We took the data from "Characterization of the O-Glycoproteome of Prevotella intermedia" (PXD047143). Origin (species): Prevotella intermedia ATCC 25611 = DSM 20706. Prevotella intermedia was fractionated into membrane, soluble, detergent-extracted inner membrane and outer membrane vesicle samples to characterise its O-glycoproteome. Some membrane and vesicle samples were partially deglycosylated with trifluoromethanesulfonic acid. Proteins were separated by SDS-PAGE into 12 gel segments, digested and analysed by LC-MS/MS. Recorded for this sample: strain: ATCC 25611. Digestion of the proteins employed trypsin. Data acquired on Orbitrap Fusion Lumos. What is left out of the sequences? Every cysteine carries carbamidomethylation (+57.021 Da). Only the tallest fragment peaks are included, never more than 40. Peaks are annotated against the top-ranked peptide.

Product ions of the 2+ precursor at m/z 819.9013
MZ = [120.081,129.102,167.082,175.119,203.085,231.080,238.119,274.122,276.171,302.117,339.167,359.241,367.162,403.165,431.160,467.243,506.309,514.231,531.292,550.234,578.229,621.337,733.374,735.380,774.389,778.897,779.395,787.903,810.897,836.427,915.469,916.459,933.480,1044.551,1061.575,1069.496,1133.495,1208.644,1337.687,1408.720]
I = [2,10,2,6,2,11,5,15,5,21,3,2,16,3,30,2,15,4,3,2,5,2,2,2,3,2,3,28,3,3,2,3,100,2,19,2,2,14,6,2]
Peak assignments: y1 +R = 175.119 | y3 +AL = 359.241 | y4 +F = 506.309 | y5 +D = 621.337 | y6 +N = 735.380 | y7 +T = 836.427 | y8 +P = 933.480 | y8++ = 467.243 | y9 +K = 1061.575 | y9++ = 531.292 | y10 +F = 1208.644 | y11 +E = 1337.687 | y12 +A = 1408.720 | y13++ +G = 733.374 | b2 +(ac)-MG = 231.080 | b3 +A = 302.117 | b4 +E = 431.160 | b5 +F = 578.229 | b10 = 1133.495 | y8-H2O = 915.469 | y8-NH3 = 916.459 | y9-NH3 = 1044.551 | a2 = 203.085 | a3 = 274.122 | a4 = 403.165 | a5 = 550.234 | p-H2O++ = 810.897 | FK internal = 276.171 | imm F = 120.081
Putative peptide: (ac)-MGAEFKPTNDFALR
Certainty: 0.90
Alternatives: none close
Mods: acetylation on the N-terminus
Monoisotopic mass: 1637.7872 Da
Intensity explained: 79%
Backbone bonds with an ion: 12 of 13
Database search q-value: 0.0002
Species: Prevotella intermedia
Measured neutral mass: 1637.788 Da
Order not fixed by the main ion series: A12-L13